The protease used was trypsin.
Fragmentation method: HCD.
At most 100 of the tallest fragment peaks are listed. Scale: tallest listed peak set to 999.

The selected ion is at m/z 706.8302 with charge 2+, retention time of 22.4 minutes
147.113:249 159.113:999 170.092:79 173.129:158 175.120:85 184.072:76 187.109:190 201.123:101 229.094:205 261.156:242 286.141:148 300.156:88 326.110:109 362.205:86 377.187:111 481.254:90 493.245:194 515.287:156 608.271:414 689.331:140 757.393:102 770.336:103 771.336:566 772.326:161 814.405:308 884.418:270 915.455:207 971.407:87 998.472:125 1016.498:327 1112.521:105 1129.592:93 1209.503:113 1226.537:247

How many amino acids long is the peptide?
12 residues in total.

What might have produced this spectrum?
SVNNNLYDMTNK
ID confidence: confident, 99%

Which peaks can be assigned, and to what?
y1 (147.113) | y2 (261.156) | y3 (362.205) | y4 (493.245) | y5 (608.271) | y6 (771.336) | y7 (884.418) | y8 (998.472) | y10 (1226.537) | b2 (187.109) | a2 (159.113) | int. NN (229.094)

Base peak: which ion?
The signal at m/z 159.113 corresponds to a2, namely the first 2 residues (SV), charge 1+, minus CO.

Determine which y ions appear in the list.
y1, y2, y3, y4, y5, y6, y7, y8 and y10.

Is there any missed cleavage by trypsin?
Missed sites: 0.

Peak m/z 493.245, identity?
m/z 493.245 = y4; the last 4 residues (MTNK), charge 1+.